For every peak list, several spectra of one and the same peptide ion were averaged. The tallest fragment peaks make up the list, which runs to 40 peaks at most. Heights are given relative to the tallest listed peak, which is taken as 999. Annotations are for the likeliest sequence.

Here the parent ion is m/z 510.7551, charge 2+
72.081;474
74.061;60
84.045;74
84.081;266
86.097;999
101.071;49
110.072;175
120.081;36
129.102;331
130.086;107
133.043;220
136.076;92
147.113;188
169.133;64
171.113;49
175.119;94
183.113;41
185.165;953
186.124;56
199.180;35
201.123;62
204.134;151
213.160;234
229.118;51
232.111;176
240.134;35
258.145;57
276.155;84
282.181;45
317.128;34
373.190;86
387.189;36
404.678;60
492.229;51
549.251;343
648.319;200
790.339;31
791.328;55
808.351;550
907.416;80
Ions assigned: y1 +K (147.113), y2 +E (276.155), y4 +SE (492.229), y5 +G (549.251), y6 +V (648.319), y7 +C[Carbamidomethyl] (808.351), y7++ (404.678), y8 +V (907.416), b2 +LV (213.160), b3 +C[Carbamidomethyl] (373.190), y1-H2O (129.102), y1-NH3 (130.086), y2-H2O (258.145), y3-H2O (387.189), y7-H2O (790.339), y7-NH3 (791.328), a2 (185.165), int C[Carbamidomethyl]VG (317.128), Imm-V (72.081), Imm-E-H2O (84.045), Imm-K-NH3 (84.081), Imm-L/I (86.097), Imm-C(cam) (133.043)
Potential peptides: {"LVC[Carbamidomethyl]VGSEEK": "very high"}
Mods: carbamidomethylation on C3; Chemical formula: C42H73N11O16S; Protein: Glutathione reductase (gor, P06715); Residues: 393-401; Species: Escherichia coli; Stretches of unproven order: S6-E7

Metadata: Sample organism: Escherichia coli. Peptide fragmentation: HCD.